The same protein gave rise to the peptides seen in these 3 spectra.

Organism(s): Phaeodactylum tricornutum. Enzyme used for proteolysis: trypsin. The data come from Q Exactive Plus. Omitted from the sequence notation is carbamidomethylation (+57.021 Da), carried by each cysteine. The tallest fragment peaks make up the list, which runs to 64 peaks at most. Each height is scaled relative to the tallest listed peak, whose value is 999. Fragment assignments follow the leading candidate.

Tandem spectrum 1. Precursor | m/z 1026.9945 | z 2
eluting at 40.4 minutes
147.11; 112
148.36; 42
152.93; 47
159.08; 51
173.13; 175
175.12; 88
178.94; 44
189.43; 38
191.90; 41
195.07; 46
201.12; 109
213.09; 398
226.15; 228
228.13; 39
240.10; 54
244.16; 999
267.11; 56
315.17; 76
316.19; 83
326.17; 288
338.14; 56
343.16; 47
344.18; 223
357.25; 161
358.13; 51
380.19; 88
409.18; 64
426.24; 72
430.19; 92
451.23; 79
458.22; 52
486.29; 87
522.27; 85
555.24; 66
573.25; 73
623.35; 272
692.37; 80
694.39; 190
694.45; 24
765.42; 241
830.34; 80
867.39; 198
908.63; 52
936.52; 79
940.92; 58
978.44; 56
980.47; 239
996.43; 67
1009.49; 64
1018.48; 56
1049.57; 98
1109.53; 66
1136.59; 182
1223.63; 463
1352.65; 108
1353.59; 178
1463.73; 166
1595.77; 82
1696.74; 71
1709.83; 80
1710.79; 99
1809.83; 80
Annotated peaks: y1 +K at 147.11; y2 +P at 244.16; y3 +I at 357.25; y4 +E at 486.29; y5 +H at 623.35; y6 +A at 694.39; y7 +A at 765.42; y10 +NGL at 1049.57; y11 +S at 1136.59; y12 +S at 1223.63; y13 +E at 1352.65; y15 +DQ at 1595.77; y16 +N at 1709.83; b3 +(ac)-TSL at 344.18; b4 +N at 458.22; b5 +D at 573.25; b7 +QE at 830.34; b16 at 1696.74; b17 +I at 1809.83; y2-H2O at 226.15; y14-NH3 at 1463.73; b2-H2O at 213.09; b3-H2O at 326.17; b5-H2O at 555.24; a3 at 316.19; precursor-NH3++ at 1018.48; internal SL-CO at 173.13; internal SL at 201.12; internal LN at 228.13; internal HE at 267.11; internal SLN at 315.17; internal AHE at 338.14; internal LND at 343.16; internal NDQ at 358.13; internal HEI at 380.19; internal AAHE at 409.18; internal SLND at 430.19; internal AHEI at 451.23
Potential peptides:
  (ac)-TSLNDQESSNGLAAHEIPK (0.99)

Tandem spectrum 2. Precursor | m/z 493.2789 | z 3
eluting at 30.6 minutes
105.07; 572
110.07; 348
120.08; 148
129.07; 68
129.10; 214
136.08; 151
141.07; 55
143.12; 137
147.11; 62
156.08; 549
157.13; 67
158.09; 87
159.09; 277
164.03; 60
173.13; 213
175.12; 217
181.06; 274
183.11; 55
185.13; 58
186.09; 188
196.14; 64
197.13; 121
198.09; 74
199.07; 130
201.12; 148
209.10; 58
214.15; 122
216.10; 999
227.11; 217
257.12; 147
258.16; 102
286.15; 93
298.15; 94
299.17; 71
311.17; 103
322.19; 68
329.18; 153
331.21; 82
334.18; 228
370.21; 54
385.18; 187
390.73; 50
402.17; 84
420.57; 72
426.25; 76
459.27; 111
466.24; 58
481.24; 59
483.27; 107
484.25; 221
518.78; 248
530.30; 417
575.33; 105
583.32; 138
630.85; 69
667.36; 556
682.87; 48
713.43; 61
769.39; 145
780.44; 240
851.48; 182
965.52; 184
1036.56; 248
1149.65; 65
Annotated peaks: y1 +R at 175.12; y3 +GV at 331.21; y4 +Q at 459.27; y5 +A at 530.30; y6 +H at 667.36; y6++ at 334.18; y7 +L at 780.44; y7++ at 390.73; y8 +A at 851.48; y9 +N at 965.52; y9++ at 483.27; y10 +A at 1036.56; y10++ at 518.78; y11 +I at 1149.65; y11++ at 575.33; y13++ +SQ at 682.87; b2 +IS at 201.12; b3 +Q at 329.18; y1-NH3 at 158.09; y12-NH3++ at 630.85; b2-H2O at 183.11; b3-H2O at 311.17; a2 at 173.13; internal IA-CO at 157.13; internal IA at 185.13; internal AN at 186.09; internal SQ-H2O at 198.09; internal HA at 209.10; internal SQ at 216.10; internal ANA at 257.12; internal IAN at 299.17; internal ALH at 322.19; internal IANA at 370.21; imm. H at 110.07
Potential peptides:
  ISQIANALHAQGVR (0.99)

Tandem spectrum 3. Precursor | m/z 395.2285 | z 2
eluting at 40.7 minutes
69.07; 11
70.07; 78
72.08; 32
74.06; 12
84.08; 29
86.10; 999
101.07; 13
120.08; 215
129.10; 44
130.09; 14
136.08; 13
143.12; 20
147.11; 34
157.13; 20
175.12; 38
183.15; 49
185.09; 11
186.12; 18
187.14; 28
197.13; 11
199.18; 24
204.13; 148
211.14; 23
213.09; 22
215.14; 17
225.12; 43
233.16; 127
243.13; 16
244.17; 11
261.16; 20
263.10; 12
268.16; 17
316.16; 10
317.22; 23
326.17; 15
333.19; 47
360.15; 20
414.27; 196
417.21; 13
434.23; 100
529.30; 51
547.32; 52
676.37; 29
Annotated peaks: y1 +K at 147.11; y2 +G at 204.13; y3 +I at 317.22; y4 +P at 414.27; y5 +D at 529.30; y6 +F at 676.37; b2 +LF at 261.16; y1-H2O at 129.10; y1-NH3 at 130.09; y2-H2O at 186.12; a2 at 233.16; internal PI-CO at 183.15; internal DP-CO at 185.09; internal PI at 211.14; internal DP at 213.09; internal FD at 263.10; internal PIG at 268.16; internal DPI at 326.17; internal FDP at 360.15; imm. P at 70.07; imm. K-NH3 at 84.08; imm. L/I at 86.10; imm. F at 120.08
Potential peptides:
  LFDPIGK (0.99)

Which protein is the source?
acetate--CoA ligase (PTTT1_LOCUS20508, A0A8J9T2C2).

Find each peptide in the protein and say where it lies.
TSLNDQESSNGLAAHEIPK (2-20), LFDPIGK (21-27), ISQIANALHAQGVR (128-141).

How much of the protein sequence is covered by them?
The sequence coverage is 40 of 281 residues, equal to 14%.